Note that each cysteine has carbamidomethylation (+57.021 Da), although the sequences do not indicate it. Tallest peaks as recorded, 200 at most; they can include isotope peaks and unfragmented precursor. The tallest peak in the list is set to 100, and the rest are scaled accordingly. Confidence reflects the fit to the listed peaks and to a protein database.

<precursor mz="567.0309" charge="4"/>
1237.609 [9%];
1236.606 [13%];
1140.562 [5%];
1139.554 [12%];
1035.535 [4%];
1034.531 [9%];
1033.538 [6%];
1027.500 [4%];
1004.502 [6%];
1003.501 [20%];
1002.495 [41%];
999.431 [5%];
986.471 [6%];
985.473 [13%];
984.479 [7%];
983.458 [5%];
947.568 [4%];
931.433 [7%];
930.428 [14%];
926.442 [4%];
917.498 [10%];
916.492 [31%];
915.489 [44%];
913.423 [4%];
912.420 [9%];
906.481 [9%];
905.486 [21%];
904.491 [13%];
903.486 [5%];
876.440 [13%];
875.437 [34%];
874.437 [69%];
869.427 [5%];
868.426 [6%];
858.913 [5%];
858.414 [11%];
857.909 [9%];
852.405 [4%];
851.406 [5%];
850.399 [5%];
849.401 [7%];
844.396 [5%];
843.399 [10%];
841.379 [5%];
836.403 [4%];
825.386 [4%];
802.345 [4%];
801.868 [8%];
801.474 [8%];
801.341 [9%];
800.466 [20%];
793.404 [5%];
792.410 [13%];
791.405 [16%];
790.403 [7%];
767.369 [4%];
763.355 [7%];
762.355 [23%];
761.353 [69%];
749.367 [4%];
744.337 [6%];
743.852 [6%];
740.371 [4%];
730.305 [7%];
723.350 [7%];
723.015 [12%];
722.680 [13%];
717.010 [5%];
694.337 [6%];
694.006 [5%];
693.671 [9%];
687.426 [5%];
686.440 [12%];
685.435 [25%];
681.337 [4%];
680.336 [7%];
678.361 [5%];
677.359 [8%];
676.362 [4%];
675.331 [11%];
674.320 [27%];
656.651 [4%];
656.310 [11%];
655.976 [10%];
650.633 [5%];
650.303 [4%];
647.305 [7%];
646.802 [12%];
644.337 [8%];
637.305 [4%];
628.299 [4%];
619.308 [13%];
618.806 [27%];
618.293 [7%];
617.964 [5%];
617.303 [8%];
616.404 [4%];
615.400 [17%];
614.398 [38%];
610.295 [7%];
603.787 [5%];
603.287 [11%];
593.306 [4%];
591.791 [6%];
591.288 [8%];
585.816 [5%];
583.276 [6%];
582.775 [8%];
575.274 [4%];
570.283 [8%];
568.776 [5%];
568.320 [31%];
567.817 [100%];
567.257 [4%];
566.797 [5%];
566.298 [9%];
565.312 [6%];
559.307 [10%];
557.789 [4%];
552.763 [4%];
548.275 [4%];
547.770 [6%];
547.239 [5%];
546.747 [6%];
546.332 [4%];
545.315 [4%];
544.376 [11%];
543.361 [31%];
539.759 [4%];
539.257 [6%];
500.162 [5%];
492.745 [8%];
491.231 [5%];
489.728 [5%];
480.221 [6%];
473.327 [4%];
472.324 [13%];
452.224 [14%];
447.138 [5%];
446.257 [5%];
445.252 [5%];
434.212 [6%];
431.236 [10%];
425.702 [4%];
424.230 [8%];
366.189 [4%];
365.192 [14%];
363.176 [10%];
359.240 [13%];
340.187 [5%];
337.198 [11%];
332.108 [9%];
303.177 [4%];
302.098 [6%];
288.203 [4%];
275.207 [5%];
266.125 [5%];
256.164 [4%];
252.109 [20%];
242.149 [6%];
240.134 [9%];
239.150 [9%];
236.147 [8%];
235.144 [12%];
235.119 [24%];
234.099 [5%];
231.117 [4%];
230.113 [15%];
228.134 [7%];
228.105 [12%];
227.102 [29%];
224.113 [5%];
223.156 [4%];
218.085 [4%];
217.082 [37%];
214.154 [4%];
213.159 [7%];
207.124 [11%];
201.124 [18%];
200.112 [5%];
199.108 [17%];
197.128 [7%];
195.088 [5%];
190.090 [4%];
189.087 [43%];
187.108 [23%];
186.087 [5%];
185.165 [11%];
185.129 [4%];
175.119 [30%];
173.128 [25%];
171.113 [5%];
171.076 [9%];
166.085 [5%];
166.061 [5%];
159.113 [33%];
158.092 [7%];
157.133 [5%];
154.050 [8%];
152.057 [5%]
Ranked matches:
#1 VSLGGHIDSYPHQLSGGEQQR, confident, 99%
Molecular formula: C96H149N31O33
Calculated monoisotopic mass: 2264.0934 Da
Precursor mass error: +0.5 ppm
Backbone bonds with an ion: 16 of 20
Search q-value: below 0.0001
Protein's organism: Ruegeria pomeroyi
Marked peaks:
* 158.092 = y1-NH3
* 159.113 = a2
* 175.119 = y1
* 187.108 = b2
* 228.134 = int LGG
* 252.109 = int GGH
* 303.177 = y2
* 363.176 = int PHQ
* 365.192 = int LGGH
* 431.236 = y3
* 492.745 = y9-H2O^2
* 570.283 = y10^2
* 610.295 = y11-NH3^2
* 617.303 = y5
* 617.964 = y16^3
* 618.293 = y16^3 iso1
* 618.806 = y11^2
* 619.308 = y11^2 iso1
* 655.976 = y18^3
* 656.310 = y18^3 iso1
* 674.320 = y6
* 693.671 = y19^3
* 694.006 = y19^3 iso1
* 694.337 = y19^3 iso2
* 722.680 = y20^3
* 723.015 = y20^3 iso1
* 723.350 = y20^3 iso2
* 743.852 = y13^2
* 761.353 = y7
* 762.355 = y7 iso1
* 763.355 = y7 iso2
* 849.401 = y15-NH3^2
* 857.909 = y15^2
* 858.414 = y15^2 iso1
* 858.913 = y15^2 iso2
* 874.437 = y8
* 875.437 = y8 iso1
* 876.440 = y8 iso2
* 926.442 = y16^2
* 983.458 = y18^2
* 984.479 = y9-H2O
* 985.473 = y9-NH3
* 986.471 = y9-NH3 iso1
* 1002.495 = y9
* 1003.501 = y9 iso1
* 1004.502 = y9 iso2
* 1139.554 = y10
* 1140.562 = y10 iso1
* 1236.606 = y11
* 1237.609 = y11 iso1
Looks chimeric with: SEDDAAALALR (2+, m/z 566.29): b2 217.082, y2 288.203, b3 332.108, y3 359.240, b4 447.138, y4 472.324, y5 543.361, y6 614.398, y7 685.435, y8 800.466, y9 915.489

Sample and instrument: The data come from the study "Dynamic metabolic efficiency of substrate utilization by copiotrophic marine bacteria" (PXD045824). Organisms in this study: Alteromonas macleodii and Ruegeria pomeroyi DSS-3. The sample: strain: DSS-3; material: cells; medium: glucose + acetate. Cleavage enzyme: trypsin. The measurements were made on Orbitrap Fusion.